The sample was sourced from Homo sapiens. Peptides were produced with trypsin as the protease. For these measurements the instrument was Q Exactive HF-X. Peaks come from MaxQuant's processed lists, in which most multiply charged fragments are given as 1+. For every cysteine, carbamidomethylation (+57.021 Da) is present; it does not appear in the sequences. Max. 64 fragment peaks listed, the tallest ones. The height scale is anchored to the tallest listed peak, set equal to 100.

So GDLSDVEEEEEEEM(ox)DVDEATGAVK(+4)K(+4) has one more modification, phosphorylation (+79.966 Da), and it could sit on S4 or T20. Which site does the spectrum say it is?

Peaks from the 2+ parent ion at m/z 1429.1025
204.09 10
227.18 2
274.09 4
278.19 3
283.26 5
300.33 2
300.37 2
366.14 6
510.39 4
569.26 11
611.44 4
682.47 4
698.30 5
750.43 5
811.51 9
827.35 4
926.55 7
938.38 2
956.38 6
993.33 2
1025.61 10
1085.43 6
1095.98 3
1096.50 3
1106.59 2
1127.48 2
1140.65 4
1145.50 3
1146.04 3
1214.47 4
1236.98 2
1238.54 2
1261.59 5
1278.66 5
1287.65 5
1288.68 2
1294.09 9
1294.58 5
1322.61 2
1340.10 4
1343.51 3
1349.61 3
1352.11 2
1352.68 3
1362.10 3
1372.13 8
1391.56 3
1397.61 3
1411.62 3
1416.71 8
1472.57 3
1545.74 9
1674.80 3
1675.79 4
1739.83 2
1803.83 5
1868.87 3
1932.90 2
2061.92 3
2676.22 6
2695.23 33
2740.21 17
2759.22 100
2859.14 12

Position of the modification: S4. Written out: GDLS(ph)DVEEEEEEEM(ox)DVDEATGAVK(+4)K(+4). S4 accounts for y8 at 811.51, y10 at 1025.61 and y14 at 1545.74, which T20 cannot do.

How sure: very strong
Explained peaks: 283.26 is y2, 510.39 is y5, 569.26 is b6-H3PO4, 611.44 is y6, 682.47 is y7, 698.30 is b7-H3PO4, 811.51 is y8, 827.35 is b8-H3PO4, 926.55 is y9, 956.38 is b9-H3PO4, 1025.61 is y10, 1085.43 is b10-H3PO4, 1095.98 is y19++, 1140.65 is y11, 1145.50 is y20++, 1214.47 is b11-H3PO4, 1287.65 is y12, 1294.09 is y23-H3PO4++, 1343.51 is b12-H3PO4, 1391.56 is y24-H2O++, 1416.71 is y13, 1472.57 is b13-H3PO4, 1545.74 is y14, 1674.80 is y15, 1739.83 is y16-CH4SO, 1803.83 is y16, 1932.90 is y17, 2061.92 is y18